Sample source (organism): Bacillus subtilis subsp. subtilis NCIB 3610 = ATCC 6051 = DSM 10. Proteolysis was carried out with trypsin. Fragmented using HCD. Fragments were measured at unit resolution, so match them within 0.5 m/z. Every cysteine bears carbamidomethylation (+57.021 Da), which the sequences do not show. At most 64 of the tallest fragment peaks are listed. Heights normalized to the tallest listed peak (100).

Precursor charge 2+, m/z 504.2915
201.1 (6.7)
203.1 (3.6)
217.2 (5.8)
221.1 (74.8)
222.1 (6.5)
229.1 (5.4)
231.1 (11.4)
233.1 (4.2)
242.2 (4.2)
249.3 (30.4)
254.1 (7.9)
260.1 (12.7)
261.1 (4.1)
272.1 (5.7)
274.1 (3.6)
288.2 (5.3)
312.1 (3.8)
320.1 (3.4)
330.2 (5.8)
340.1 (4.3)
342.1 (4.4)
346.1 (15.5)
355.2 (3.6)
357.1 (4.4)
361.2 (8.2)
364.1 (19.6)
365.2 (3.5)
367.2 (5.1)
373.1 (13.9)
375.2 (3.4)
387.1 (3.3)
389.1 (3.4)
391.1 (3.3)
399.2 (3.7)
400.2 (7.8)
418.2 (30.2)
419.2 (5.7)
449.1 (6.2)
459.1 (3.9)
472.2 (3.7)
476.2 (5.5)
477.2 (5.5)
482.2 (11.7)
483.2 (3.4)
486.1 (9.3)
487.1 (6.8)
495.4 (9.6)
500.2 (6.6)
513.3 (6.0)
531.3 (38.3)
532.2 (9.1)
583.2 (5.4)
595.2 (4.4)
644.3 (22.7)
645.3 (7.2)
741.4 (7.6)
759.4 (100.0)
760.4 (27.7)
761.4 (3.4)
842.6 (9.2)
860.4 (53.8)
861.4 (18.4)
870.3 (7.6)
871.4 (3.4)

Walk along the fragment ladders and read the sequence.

For the precursor at m/z 504.2915 in charge state 2+, the neutral mass is 1006.568 Da.

y ions, from the C-terminus, starting at water plus a proton (19.018):
y2 260.1: +241.1 = a gap, perhaps K/Q + L/I
y3 361.2: +101.1 = T
y4 418.2: +57.0 = G
y5 531.3: +113.1 = L/I
y6 644.3: +113.0 = L/I
y7 759.4: +115.1 = D
y8 860.4: +101.0 = T
Interval from the last y ion to the full peptide (MH+): 147.2 = F

The b ions, taken from the N-terminus, build up from a proton (1.007):
b ion 364.1: +363.1 = a gap (residues unknown)
b ion 477.2: +113.1 = L/I

These steps get as far as FTDLLGT[241.1], leaving the gaps open. Read L as L or I.

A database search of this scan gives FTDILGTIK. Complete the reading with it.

241.1 = IK (calculated 241.179)
Whole peptide: calculated 1006.570 Da, measured 1006.568.

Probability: 99%
Marked peaks:
mz,ion
221.1,a2+
231.1,b2-H2O+
242.2,y2-H2O+
260.1,y2+
346.1,b3-H2O+
361.2,y3+
364.1,b3+
365.2,b3+ iso1
400.2,y4-H2O+
418.2,y4+
419.2,y4+ iso1
459.1,b4-H2O+
477.2,b4+
495.4,p-H2O++
513.3,y5-H2O+
531.3,y5+
532.2,y5+ iso1
644.3,y6+
645.3,y6+ iso1
741.4,y7-H2O+
759.4,y7+
760.4,y7+ iso1
860.4,y8+